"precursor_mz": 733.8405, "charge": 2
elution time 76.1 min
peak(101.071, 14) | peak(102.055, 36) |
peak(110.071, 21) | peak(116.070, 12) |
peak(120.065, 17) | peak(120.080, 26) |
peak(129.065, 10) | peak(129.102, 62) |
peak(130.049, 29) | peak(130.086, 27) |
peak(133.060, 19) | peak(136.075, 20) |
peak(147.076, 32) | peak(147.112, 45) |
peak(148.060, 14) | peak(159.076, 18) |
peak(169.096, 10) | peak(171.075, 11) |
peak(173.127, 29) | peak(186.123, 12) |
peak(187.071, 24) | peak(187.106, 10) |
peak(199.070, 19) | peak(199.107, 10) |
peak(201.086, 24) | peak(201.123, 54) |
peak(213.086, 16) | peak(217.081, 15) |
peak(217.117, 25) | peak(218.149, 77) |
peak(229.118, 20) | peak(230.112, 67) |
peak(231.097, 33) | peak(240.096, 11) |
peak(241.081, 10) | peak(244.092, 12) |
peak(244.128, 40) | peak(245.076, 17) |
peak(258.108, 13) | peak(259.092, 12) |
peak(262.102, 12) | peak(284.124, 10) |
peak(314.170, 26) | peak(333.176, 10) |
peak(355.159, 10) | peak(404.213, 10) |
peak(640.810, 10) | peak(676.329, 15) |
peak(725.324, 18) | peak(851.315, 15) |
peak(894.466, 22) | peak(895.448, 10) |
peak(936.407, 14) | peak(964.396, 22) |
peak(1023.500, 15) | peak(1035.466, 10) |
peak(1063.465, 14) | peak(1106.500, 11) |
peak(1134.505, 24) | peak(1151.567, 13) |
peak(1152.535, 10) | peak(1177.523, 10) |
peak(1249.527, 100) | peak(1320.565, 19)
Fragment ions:
ion	m/z
y1	147.112
y2	218.149
y3	333.176
y4	404.213
y10	1023.500
y11	1151.567
y12^2	640.810
y13^2	676.329
b2	187.071
b8	851.315
b9	964.396
b10	1063.465
b11	1134.505
b12	1249.527
b13	1320.565
y1-18	129.102
y1-17	130.086
y2-17	201.123
a2	159.076
a9	936.407
a10	1035.466
a11	1106.500
p-17^2	725.324
internal ADA	258.108
Imm-Q	101.071
Imm-E	102.055
Ranking:
1) DAEQEAANIVADAK and a sodium ion in place of a proton (+21.982 Da), position not fixed by the fragments (prob. 90%)
Source protein: ATPase (GXM18_12065, A0ABX6J7V3)
Position in protein: 11-24
Measured neutral mass: 1465.666 Da

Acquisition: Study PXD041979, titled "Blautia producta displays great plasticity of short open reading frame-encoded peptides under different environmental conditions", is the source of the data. Sample source (organism): Blautia producta ATCC 27340 = DSM 2950. Enzyme used for proteolysis: trypsin. Fragmentation type: HCD.